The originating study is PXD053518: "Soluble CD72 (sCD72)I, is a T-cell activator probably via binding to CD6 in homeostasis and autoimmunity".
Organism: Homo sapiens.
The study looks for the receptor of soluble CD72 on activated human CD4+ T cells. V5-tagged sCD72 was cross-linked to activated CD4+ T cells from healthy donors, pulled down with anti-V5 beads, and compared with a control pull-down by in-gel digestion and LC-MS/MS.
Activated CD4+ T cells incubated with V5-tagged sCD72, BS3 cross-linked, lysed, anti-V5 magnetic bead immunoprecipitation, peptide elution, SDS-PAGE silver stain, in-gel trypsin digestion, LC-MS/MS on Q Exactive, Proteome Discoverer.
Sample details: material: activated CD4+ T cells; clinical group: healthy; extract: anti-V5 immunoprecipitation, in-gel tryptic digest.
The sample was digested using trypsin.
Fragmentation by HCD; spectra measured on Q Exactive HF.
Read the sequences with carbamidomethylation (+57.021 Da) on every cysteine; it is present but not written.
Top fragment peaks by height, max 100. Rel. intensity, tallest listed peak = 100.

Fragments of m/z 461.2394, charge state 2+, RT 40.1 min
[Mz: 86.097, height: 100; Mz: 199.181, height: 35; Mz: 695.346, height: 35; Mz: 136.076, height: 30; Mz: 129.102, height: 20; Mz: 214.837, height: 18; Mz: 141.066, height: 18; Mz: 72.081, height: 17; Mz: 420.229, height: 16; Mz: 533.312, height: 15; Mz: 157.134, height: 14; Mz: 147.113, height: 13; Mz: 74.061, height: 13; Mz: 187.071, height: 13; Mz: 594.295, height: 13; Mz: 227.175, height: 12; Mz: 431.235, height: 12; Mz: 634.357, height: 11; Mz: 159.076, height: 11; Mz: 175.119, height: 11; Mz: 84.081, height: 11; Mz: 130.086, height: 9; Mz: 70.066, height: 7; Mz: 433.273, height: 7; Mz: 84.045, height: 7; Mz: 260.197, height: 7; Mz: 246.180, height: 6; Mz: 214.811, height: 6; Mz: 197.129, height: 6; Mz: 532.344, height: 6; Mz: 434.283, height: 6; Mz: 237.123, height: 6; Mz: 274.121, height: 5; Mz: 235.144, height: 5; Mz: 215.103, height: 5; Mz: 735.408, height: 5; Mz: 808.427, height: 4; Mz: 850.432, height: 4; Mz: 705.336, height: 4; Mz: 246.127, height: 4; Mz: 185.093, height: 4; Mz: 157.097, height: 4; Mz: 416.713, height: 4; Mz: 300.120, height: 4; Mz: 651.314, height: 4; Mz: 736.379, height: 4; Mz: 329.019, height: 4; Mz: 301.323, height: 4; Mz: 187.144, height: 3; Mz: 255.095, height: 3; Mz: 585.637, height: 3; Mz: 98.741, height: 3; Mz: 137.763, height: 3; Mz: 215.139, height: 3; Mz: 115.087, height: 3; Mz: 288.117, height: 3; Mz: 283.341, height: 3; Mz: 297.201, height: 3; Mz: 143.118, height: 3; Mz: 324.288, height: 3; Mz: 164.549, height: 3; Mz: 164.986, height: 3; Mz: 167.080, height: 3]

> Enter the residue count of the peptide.
The peptide has 8 residues.

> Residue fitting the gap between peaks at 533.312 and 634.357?
Delta = 101.045; match: threonine (T) (residue mass 101.048).

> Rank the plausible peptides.
ADTTICLK
Probability correct: 99%
Competing matches: nothing close

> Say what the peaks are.
147.113 → y1
260.197 → y2
420.229 → y3
533.312 → y4
634.357 → y5
735.408 → y6
850.432 → y7
187.071 → b2
288.117 → b3
129.102 → y1-H2O
130.086 → y1-NH3
416.713 → y7-H2O²⁺
159.076 → a2
74.061 → immonium T
84.081 → immonium K-NH3
86.097 → immonium L/I

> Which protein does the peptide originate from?
Receptor-type tyrosine-protein phosphatase C (PTPRC, P08575), residues 317 to 324.

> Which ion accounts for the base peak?
m/z: 86.097 | Ion: immonium L/I | Description: the immonium ion of leucine or isoleucine